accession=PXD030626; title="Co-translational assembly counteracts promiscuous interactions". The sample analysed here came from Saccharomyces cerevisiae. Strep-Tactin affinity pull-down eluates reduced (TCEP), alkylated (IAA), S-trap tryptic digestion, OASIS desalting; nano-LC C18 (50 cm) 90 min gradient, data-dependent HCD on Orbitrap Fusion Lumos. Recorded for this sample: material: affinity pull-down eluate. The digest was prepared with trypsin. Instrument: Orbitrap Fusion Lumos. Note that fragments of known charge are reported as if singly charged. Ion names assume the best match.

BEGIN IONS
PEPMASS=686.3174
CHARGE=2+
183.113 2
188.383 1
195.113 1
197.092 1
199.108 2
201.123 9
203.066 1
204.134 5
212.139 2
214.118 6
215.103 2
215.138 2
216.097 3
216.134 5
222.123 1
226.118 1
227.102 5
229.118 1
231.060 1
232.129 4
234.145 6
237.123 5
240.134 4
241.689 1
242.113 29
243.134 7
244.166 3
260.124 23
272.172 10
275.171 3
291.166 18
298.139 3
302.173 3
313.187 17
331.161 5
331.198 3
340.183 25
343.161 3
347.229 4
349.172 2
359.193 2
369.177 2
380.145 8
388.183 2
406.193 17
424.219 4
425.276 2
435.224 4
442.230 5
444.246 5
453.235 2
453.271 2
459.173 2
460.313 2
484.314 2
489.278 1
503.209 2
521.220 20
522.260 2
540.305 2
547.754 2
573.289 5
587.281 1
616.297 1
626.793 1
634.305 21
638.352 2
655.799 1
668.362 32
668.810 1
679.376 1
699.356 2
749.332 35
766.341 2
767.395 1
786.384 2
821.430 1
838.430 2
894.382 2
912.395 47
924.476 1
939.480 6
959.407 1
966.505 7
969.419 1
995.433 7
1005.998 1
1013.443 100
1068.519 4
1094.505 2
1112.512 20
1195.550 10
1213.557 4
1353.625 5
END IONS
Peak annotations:
int(TV-H2O) 183.113
int(TV) 201.123
int(DS) 203.066
y2 204.134
int(DI) 229.118
int(DD) 231.060
a3 232.129
b3-H2O 242.113
b3 260.124
y3 291.166
int(TVT) 302.173
a4 331.198
b4 359.193
int(TYD) 380.145
y4-H2O 388.183
y4 406.193
b5-H2O 442.230
int(DIDD) 459.173
y5-H2O 503.209
y5 521.220
y10-H2O^2 547.754
y6-H2O 616.297
y12-H2O^2 626.793
y6 634.305
y7 749.332
y8-H2O 894.382
y8 912.395
y9-H2O 995.433
y9 1013.443
y10-H2O 1094.505
y10 1112.512
y11-H2O 1195.550
y11 1213.557
Rank 1: TGTVTYDIDDSGK
Conf.: very strong
Mods: none
Elemental formula: C57H90N14O25
Calculated monoisotopic mass: 1370.6202 Da
Mass error: +0.1 ppm
Share of listed intensity explained: 63%
Bond coverage: 10 of 12
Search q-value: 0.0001
Source protein: Pre-mRNA-processing factor 19 (PRP19, P32523)
Organism: Saccharomyces cerevisiae